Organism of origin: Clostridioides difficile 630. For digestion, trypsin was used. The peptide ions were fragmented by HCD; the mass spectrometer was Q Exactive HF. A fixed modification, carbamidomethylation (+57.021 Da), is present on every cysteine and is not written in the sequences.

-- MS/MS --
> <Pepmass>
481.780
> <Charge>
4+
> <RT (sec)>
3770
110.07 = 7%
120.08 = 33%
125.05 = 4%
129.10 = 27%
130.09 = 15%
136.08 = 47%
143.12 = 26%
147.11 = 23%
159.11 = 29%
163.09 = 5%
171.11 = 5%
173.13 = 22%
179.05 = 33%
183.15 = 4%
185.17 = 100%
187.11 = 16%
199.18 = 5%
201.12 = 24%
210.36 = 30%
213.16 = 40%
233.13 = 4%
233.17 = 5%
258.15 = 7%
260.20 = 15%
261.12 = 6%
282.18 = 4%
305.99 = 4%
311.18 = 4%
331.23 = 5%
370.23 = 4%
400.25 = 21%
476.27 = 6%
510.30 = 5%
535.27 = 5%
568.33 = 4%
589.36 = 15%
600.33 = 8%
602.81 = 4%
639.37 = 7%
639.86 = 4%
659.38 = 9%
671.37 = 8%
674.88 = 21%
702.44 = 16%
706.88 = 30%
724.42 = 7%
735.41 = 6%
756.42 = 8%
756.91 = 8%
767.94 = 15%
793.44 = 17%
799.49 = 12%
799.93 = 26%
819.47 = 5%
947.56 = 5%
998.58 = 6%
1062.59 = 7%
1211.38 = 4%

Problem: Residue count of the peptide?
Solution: A total of 18 residues.

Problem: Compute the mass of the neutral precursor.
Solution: Taking the proton mass 1.00728 off the m/z and then multiplying by 4 gives 1923.091 Da.

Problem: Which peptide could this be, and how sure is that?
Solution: IVLSVAAAHDKEVLM(ox)AIK
Probability: 0.99

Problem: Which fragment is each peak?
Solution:
- 110.07: imm. H
- 129.10: y1-H2O
- 130.09: y1-NH3
- 147.11: y1
- 185.17: a2
- 213.16: b2
- 258.15: SVA internal
- 260.20: y2
- 331.23: y3
- 568.33: y10-CH4SO++
- 600.33: y10++
- 639.37: y12-CH4SO++
- 671.37: y12++
- 674.88: y13-CH4SO++
- 706.88: y13++
- 724.42: y14-CH4SO++
- 756.42: y14++
- 767.94: y15-CH4SO++
- 799.93: y15++
- 819.47: y7
- 947.56: y8
- 1062.59: y9

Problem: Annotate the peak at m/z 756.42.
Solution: Peak at m/z 756.42, assigned y14++: the last 14 residues (VAAAHDKEVLMAIK), charge 2+.

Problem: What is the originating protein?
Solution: Phosphate butyryltransferase (Phosphotransbutyrylase) (ptb1, Q189Q9), residues 18 to 35.

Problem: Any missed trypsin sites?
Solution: 1, after K11.

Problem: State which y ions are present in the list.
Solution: y1, y2, y3, y7, y8, y9, y10, y12, y13, y14 and y15.